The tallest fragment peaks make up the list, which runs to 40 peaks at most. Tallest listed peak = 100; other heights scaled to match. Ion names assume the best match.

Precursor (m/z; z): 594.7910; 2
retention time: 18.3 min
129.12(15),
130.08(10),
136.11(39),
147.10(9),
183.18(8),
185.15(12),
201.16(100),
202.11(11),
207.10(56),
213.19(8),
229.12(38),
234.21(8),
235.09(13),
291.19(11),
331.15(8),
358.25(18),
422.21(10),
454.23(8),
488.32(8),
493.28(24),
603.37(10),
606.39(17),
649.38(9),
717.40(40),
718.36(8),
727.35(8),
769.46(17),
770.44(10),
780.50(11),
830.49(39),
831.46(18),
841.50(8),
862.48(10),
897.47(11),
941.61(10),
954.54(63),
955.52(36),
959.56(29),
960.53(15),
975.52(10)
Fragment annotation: y1-H2O (129.12), imm(Y) (136.11), y1 (147.10), a2 (207.10), y2 (234.21), b2 (235.09), y3 (291.19), b4-H2O (331.15), y4 (422.21), y5 (493.28), y6 (606.39), y7 (769.46), y7 isotope (770.44), y9 (897.47), y10 (954.54)
Top hit: AYGGAYIAMGSK - 0.99
Modified residues: none
Formula: C53H81N13O16S
Calculated monoisotopic mass: 1187.5645 Da
Error: +2.5 ppm
Matched intensity: 39%
Bond coverage: 9 of 11
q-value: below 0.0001
Protein: Carboxyl transferase (Nmar_0272, A9A340)
Observed mass: 1187.567 Da
Residues the ladder does not order: A1-Y2, G4-A5

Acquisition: Biological source: Nitrosopumilus maritimus SCM1. Sample conditions: strain: SCM1; material: whole cells; medium: trace metal clean medium with 1 mM ammonia. Protease for the digest: trypsin. Instrument | Orbitrap Fusion. Fragment m/z values are accurate only to about 0.5.